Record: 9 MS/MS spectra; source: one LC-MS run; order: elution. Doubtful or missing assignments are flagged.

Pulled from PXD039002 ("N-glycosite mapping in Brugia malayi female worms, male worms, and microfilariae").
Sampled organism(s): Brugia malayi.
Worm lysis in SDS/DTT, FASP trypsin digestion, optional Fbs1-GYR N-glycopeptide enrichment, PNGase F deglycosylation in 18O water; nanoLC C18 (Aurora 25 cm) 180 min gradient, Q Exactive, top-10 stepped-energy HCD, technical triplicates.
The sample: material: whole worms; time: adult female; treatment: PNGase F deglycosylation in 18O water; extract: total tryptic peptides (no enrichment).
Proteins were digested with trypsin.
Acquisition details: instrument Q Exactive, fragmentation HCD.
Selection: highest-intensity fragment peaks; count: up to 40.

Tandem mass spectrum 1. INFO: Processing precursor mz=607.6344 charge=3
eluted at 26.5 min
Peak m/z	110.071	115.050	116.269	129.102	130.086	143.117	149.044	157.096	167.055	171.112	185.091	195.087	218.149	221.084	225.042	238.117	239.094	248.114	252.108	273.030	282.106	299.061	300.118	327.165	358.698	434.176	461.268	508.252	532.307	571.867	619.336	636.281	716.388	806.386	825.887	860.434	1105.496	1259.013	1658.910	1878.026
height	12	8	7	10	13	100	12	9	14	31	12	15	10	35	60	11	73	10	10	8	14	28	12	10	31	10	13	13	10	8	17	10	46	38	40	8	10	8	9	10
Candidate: AVNQAGHGAPSDPSAAATAK
Confidence: high, 90%
Modifications: none | Calculated monoisotopic mass: 1819.8813 Da | Precursor mass error: +0.0 ppm | Share of listed intensity explained: 60%
Peak assignments: {"a2": 143.117, "y8": 716.388, "y18(2+)": 825.887, "b9": 806.386, "b2": 171.112, "y8(2+)": 358.698, "y7": 619.336, "internal GH": 195.087, "internal PSD-H2O": 282.106, "y11(2+)": 508.252, "y1-NH3": 130.086, "y5": 461.268, "internal PS": 185.091, "Imm-H": 110.071, "internal PSD": 300.118, "y1-H2O": 129.102, "y2": 218.149, "internal PSAA": 327.165, "b12": 1105.496, "b14-H2O(2+)": 636.281, "internal GHG": 252.108, "y6": 532.307, "internal PS-CO": 157.096}

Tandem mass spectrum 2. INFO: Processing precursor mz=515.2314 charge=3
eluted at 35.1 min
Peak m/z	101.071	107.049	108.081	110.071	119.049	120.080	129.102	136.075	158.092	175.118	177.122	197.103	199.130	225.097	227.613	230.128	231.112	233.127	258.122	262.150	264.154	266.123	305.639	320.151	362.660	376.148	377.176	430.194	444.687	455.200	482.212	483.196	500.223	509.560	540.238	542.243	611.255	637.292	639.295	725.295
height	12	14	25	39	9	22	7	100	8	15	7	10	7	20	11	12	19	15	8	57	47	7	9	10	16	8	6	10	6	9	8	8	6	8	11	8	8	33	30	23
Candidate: QFSHQNYPYDSR with an M+2 precursor
Confidence: very high, 99%
Modifications: none | Calculated monoisotopic mass: 1540.6695 Da | Share of listed intensity explained: 64%
Peak assignments: {"Imm-Y": 136.075, "y2": 262.150, "Imm-H": 110.071, "y5": 637.292, "b6-NH3": 725.295, "Imm-F": 120.080, "internal SH": 225.097, "b6-H2O(2+)": 362.660, "y1": 175.118, "a1": 101.071, "y4": 540.238, "internal SH-CO": 197.103, "b5-H2O(2+)": 305.639, "b5-NH3": 611.255, "internal PYD": 376.148, "b4-NH3": 483.196, "b2-H2O": 258.122, "b4-H2O": 482.212, "y1-NH3": 158.092, "internal HQ": 266.123, "y3": 377.176, "b7-NH3(2+)": 444.687, "b4": 500.223}

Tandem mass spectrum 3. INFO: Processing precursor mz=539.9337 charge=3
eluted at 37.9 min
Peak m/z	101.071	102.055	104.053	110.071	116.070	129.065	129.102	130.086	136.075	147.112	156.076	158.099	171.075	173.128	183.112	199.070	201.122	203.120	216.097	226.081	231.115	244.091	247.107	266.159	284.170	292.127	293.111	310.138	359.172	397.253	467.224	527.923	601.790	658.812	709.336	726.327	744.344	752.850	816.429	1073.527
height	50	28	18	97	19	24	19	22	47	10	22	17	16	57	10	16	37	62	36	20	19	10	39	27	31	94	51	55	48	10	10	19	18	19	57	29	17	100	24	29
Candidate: ISTNEGAEYQQLHK
Confidence: very high, 99%
Modifications: none | Calculated monoisotopic mass: 1616.7794 Da | Precursor mass error: -0.1 ppm | Share of listed intensity explained: 71%
Peak assignments: {"y13(2+)": 752.850, "Imm-H": 110.071, "internal YQ": 292.127, "a2": 173.128, "y12(2+)": 709.336, "internal EY": 293.111, "Imm-Q": 101.071, "Imm-Y": 136.075, "b2": 201.122, "internal TN": 216.097, "y2": 284.170, "y9": 1073.527, "Imm-E": 102.055, "y2-H2O": 266.159, "y6": 816.429, "internal GA": 129.065, "y1-NH3": 130.086, "internal NE-H2O": 226.081, "y11(2+)": 658.812, "y1-H2O": 129.102, "y10(2+)": 601.790, "y13-NH3(2+)": 744.344, "y3": 397.253, "y1": 147.112, "internal NE": 244.091, "b2-H2O": 183.112}

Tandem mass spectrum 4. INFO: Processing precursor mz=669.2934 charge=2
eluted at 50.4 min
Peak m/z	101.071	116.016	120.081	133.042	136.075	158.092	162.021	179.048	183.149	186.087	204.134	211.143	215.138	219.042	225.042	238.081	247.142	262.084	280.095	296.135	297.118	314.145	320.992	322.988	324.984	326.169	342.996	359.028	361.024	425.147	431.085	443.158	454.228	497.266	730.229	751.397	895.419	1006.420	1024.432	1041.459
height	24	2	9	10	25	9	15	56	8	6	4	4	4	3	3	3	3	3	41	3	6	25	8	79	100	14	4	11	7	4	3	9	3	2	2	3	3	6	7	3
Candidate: NAQPLDQGAYTC[Carbamidomethyl]
Confidence: high, 90%
Modifications: carbamidomethylation on C12 | Calculated monoisotopic mass: 1336.5718 Da | Precursor mass error: +0.4 ppm | Share of listed intensity explained: 48%
Peak assignments: {"y1": 179.048, "y2": 280.095, "Imm-Y": 136.075, "b3": 314.145, "Imm-Q": 101.071, "internal PLD": 326.169, "Imm-C(cam)": 133.042, "y3": 443.158, "a2": 158.092, "y9": 1024.432, "b3-NH3": 297.118, "y9-H2O": 1006.420, "b2": 186.087, "y3-H2O": 425.147, "b10-NH3": 1041.459, "internal QPLD": 454.228, "b9": 895.419, "b3-H2O": 296.135, "y2-H2O": 262.084}

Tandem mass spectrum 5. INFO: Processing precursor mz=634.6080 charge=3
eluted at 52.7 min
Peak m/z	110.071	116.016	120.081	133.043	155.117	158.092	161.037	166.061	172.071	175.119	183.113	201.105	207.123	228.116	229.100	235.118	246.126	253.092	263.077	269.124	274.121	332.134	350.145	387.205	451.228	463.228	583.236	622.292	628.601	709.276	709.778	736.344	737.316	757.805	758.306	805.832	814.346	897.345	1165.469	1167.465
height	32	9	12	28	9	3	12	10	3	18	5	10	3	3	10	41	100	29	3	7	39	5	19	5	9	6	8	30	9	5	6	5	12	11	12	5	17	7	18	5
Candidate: C[Carbamidomethyl]ILPHDPGNC[Carbamidomethyl]DGNFER with an M+1 precursor
Confidence: very high, 99%
Modifications: carbamidomethylation on C1 and carbamidomethylation on C10 | Calculated monoisotopic mass: 1899.7992 Da | Share of listed intensity explained: 86%
Peak assignments: {"a2": 246.126, "internal PH": 235.118, "b2": 274.121, "Imm-H": 110.071, "y5": 622.292, "internal HD": 253.092, "a1": 133.043, "internal PHD": 350.145, "y1": 175.119, "y10": 1165.469, "y14(2+)": 814.346, "y13(2+) isotope": 758.306, "Imm-F": 120.081, "y6": 737.316, "y13(2+)": 757.805, "y3": 451.228, "precursor-NH3(3+)": 628.601, "y10(2+)": 583.236, "internal PGN": 269.124, "y7": 897.345, "y12(2+) isotope": 709.778, "internal LPHD": 463.228, "y12(2+)": 709.276, "b3": 387.205, "y14-NH3(2+)": 805.832, "b6": 736.344, "internal PH-CO": 207.123, "y1-NH3": 158.092, "internal GN": 172.071}

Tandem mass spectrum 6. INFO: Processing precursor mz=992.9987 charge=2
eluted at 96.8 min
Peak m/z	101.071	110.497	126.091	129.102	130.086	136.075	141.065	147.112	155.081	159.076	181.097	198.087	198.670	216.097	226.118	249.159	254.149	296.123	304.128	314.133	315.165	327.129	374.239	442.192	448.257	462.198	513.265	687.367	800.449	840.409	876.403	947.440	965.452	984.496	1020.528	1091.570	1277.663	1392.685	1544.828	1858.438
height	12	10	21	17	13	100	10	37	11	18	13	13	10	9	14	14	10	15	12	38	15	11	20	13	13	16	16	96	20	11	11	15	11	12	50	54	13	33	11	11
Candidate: GTGTYLN[Deamidated]SVAGYLPTDAGVK
Confidence: high, 90%
Modifications: deamidation on N7 | Calculated monoisotopic mass: 1983.9789 Da | Precursor mass error: +2.0 ppm | Share of listed intensity explained: 75%
Peak assignments: {"Imm-Y": 136.075, "y7": 687.367, "y11": 1091.570, "y10": 1020.528, "internal PTD": 314.133, "y1": 147.112, "y14": 1392.685, "y8": 800.449, "y4": 374.239, "b2": 159.076, "y1-H2O": 129.102, "b5-H2O": 462.198, "internal PTD-H2O": 296.123, "b10-H2O": 947.440, "internal SVAG": 315.165, "internal PTDAG": 442.192, "b3-H2O": 198.087, "y1-NH3": 130.086, "y13": 1277.663, "b10": 965.452, "b9-H2O": 876.403, "b2-H2O": 141.065, "b3": 216.097}

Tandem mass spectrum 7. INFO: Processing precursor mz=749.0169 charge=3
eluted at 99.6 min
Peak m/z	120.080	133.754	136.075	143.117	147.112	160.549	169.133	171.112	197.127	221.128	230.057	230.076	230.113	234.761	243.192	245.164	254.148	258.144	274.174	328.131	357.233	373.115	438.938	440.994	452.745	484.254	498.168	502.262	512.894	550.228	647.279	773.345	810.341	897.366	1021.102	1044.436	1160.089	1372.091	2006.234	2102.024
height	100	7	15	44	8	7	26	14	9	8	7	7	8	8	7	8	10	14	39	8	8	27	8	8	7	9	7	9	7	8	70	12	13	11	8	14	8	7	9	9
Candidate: GIENDGLPVGFTFSYPC[Carbamidomethyl]DQK with an M+1 precursor
Confidence: high, 90%
Modifications: carbamidomethylation on C17 | Calculated monoisotopic mass: 2243.0205 Da | Share of listed intensity explained: 67%
Peak assignments: {"Imm-F": 120.080, "y5": 647.279, "a2": 143.117, "internal PC[Carbamidomethyl]D": 373.115, "internal PV-CO": 169.133, "Imm-Y": 136.075, "y2-NH3": 258.144, "y8": 1044.436, "b2": 171.112, "y6": 810.341, "y13(2+)": 773.345, "y7": 897.366, "internal PVG": 254.148, "internal PVGFT": 502.262, "internal PV": 197.127, "y1": 147.112, "y4": 550.228, "internal ND": 230.076}

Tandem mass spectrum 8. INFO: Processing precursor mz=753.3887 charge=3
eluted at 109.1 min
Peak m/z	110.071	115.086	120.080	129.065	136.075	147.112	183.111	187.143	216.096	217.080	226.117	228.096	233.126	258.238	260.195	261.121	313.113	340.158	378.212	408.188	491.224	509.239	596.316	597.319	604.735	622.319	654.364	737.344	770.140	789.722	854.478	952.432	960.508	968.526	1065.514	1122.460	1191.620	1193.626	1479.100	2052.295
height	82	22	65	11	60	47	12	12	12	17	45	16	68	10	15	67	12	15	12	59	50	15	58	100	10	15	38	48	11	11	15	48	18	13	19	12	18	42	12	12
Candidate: PYFTIDTNIPQNSISSAFLK with an M+2 precursor
Confidence: high, 90%
Modifications: none | Calculated monoisotopic mass: 2255.1474 Da | Share of listed intensity explained: 60%
Peak assignments: {"a2": 233.126, "b2": 261.121, "Imm-F": 120.080, "Imm-Y": 136.075, "b3": 408.188, "y11(2+)": 596.316, "b4-H2O": 491.224, "b6": 737.344, "b8": 952.432, "y1": 147.112, "internal PQ": 226.117, "b9": 1065.514, "y11": 1191.620, "internal DT": 217.080, "y2": 260.195, "b4": 509.239, "internal PQN": 340.158, "b5": 622.319, "internal TN": 216.096}

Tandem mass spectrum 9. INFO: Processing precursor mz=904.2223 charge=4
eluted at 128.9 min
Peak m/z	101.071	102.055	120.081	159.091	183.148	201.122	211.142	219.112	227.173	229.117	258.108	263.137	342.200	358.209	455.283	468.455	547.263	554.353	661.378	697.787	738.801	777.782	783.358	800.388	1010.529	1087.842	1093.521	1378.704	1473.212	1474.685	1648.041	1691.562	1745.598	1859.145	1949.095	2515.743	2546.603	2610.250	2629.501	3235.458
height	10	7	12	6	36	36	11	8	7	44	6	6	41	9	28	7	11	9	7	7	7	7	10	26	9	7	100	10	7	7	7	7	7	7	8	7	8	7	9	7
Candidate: DILIVGQEGQELTIPIFAQENPIPSVNEQTYR with an M+2 precursor
Confidence: low, 60%
Alternative assignments: none of these (low, 40%)
Peak assignments: {"y9": 1093.521, "b2": 229.117, "b3": 342.200, "a2": 201.122, "internal IP-CO": 183.148, "b4": 455.283, "Imm-F": 120.081, "y9(2+)": 547.263, "internal IP": 211.142, "Imm-Q": 101.071, "b13-H2O": 1378.704, "internal PIF": 358.209, "b5": 554.353, "internal FA": 219.112, "Imm-E": 102.055, "internal IL": 227.173, "internal QE": 258.108}